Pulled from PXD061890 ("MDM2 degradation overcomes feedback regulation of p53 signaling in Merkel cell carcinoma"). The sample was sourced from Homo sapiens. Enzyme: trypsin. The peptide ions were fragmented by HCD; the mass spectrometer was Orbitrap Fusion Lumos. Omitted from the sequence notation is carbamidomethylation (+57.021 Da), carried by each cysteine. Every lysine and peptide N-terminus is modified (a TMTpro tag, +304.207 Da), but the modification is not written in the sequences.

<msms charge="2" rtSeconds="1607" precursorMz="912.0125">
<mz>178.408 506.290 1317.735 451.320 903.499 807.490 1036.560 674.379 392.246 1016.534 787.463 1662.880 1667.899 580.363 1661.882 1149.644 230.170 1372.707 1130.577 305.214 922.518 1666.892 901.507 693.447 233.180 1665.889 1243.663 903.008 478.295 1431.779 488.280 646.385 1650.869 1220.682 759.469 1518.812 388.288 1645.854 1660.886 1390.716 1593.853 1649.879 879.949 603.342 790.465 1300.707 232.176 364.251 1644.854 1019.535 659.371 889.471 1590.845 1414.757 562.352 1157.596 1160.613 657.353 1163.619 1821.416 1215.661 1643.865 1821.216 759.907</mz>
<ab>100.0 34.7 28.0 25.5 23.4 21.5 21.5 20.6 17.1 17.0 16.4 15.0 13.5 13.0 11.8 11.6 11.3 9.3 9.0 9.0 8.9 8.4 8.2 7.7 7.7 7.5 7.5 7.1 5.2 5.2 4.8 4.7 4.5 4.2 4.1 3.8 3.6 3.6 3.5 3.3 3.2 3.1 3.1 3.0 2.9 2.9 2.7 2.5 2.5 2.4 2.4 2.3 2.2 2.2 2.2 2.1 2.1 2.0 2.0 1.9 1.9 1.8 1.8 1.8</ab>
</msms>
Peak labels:
451.320 → y1+ +K
580.363 → y2+ +E
693.447 → y3+ +L
807.490 → y4+ +N
922.518 → y5+ +D
1036.560 → y6+ +N
1149.644 → y7+ +L
1220.682 → y8+ +A
1317.735 → y9+ +P
659.371 → y9++
1431.779 → y10+ +N
392.246 → b1+ +S
506.290 → b2+ +N
603.342 → b3+ +P
674.379 → b4+ +A
787.463 → b5+ +L
901.507 → b6+ +N
1016.534 → b7+ +D
1130.577 → b8+ +N
1243.663 → b9+ +L
1372.707 → b10+ +E
562.352 → y2-H2O+
790.465 → y4-NH3+
1019.535 → y6-NH3+
1300.707 → y9-NH3+
1414.757 → y10-NH3+
488.280 → b2-H2O+
657.353 → b4-NH3+
364.251 → a1+
478.295 → a2+
646.385 → a4+
759.469 → a5+
1215.661 → a9+
903.008 → prec-H2O++
903.499 → prec-NH3++
305.214 → cleaved tag
Candidates, best first:
1. SNPALNDNLEK [0.99]
Precursor mass error: +1.2 ppm | Intensity explained: 62% | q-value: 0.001 | Source protein: Chloride intracellular channel protein 1 (CLIC1, O00299) | Specificity: one end was not made by the enzyme